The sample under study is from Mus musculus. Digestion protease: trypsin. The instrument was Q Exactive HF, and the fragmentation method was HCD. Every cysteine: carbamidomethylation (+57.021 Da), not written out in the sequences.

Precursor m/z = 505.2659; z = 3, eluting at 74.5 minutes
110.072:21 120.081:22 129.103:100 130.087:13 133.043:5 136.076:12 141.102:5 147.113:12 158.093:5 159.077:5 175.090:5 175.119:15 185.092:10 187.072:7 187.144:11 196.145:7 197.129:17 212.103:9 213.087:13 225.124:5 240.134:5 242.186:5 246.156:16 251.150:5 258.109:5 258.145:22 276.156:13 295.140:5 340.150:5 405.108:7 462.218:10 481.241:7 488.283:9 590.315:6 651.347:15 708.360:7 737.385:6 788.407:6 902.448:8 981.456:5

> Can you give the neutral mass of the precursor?
1512.776 Da; that is (m/z − 1.00728) times 3.

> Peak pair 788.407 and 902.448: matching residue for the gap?
The spacing of 114.041 matches asparagine (N), whose residue mass is 114.043.

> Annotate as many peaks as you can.
110.072 immonium H | 136.076 immonium Y | 158.093 y1-17 | 175.119 y1 | 225.124 b2-17 | 246.156 y2 | 258.109 internal DAA | 340.150 b3-17 | 481.241 b5-18 | 488.283 y4 | 651.347 y5 | 788.407 y6 | 902.448 y7

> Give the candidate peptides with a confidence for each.
QLDAAINHYIEAR
How sure: confident, 99%
Next best: none in contention